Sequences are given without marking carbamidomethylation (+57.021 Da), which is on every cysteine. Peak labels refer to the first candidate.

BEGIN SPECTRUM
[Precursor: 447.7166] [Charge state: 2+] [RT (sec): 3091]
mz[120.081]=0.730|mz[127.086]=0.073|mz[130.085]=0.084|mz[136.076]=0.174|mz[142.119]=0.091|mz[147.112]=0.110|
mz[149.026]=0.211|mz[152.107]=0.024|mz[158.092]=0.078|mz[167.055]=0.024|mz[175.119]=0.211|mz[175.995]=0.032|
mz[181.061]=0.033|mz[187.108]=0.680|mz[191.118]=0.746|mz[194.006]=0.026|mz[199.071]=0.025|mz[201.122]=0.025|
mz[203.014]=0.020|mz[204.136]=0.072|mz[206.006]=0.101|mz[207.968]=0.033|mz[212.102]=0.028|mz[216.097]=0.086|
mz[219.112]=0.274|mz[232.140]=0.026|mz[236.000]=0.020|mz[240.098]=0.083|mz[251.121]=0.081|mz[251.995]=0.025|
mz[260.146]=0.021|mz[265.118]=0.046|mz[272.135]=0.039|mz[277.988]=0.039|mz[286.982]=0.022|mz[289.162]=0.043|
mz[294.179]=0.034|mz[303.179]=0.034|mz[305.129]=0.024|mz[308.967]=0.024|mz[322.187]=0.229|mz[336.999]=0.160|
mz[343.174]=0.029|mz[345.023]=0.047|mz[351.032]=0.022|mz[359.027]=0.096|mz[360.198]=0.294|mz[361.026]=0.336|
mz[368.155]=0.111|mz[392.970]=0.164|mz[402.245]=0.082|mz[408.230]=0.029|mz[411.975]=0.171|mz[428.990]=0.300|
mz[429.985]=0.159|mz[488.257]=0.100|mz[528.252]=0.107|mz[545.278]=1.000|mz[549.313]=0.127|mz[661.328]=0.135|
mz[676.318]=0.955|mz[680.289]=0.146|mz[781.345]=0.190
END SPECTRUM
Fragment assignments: 175.119 is y1 +R, 232.140 is y2 +G, 303.179 is y3 +A, 360.198 is y4 +G, 488.257 is y5 +Q, 545.278 is y6 +G, 676.318 is y7 +M, 219.112 is b2 +AF, 158.092 is y1-NH3, 343.174 is y4-NH3, 528.252 is y6-NH3, 191.118 is a2, 120.081 is imm(F)
Shortlist:
#1 AFMGQGAGR	99%
Calculated monoisotopic mass: 893.4178 Da | Share of listed intensity explained: 48% | Protein match: Keratin, type II cytoskeletal 79 (KRT79, Q5XKE5) | Protein positions: 94-102 | Measured neutral mass: 893.419 Da | Residues whose order the peaks leave open: A1-F2

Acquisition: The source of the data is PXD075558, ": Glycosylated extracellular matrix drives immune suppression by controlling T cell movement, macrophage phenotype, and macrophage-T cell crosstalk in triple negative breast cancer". Sample from Homo sapiens. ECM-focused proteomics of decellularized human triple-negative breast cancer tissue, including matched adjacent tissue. The proteins underwent trypsin digestion. Spectra were acquired on Q Exactive.